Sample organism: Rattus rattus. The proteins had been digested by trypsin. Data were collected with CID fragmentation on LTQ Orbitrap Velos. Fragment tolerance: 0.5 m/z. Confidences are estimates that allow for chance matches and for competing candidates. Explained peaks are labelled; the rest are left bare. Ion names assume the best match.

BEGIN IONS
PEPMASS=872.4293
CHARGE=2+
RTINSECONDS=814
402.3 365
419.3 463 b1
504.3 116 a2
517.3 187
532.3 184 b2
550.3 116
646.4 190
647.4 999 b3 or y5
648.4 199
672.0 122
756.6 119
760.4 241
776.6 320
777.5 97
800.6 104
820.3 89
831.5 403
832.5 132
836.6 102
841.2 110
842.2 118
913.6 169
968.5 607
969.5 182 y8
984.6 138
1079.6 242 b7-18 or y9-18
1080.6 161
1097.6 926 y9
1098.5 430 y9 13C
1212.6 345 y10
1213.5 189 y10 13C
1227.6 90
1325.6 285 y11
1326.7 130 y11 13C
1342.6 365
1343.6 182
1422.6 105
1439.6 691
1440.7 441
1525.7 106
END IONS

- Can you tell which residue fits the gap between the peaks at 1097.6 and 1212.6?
  The interval measures 115.0 and matches aspartate (D), residue mass 115.0.

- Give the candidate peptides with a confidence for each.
  1. [iTRAQ8plex]-NIDQHANEDVER 0.99

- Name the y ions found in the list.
  y8, y9, y10 and y11.

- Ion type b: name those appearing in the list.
  b1 and b2.